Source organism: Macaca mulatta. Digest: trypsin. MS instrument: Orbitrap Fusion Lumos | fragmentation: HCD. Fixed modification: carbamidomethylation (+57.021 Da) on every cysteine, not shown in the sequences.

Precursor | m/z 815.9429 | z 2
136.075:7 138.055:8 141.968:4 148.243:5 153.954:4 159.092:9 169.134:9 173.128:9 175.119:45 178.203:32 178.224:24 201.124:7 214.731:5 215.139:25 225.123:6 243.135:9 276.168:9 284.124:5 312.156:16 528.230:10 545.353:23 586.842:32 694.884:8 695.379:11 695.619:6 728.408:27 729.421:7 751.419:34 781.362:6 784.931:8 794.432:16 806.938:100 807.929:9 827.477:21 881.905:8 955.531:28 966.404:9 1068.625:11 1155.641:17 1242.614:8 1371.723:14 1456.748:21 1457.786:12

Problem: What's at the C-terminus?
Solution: Arginine, R.

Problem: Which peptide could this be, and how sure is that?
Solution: {"ELSESLQVAERLTR": "99%"}

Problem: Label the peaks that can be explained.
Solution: y(1) = 175.12, y(2) = 276.17, y(4) = 545.35, y(10)^2+ = 586.84, y(12)^2+ = 694.88, y(13)^2+ = 751.42, b(2) = 243.14, b(11) = 1242.61, b(13) = 1456.75, y(6)-NH3 = 728.41, y(7)-NH3 = 827.48, y(8)-NH3 = 955.53, y(9)-NH3 = 1068.63, y(10)-NH3 = 1155.64, y(12)-NH3 = 1371.72, b(2)-H2O = 225.12, b(3)-H2O = 312.16, b(5)-H2O = 528.23, a(2) = 215.14, p-H2O^2+ = 806.94, internal LS-CO = 173.13, internal LS = 201.12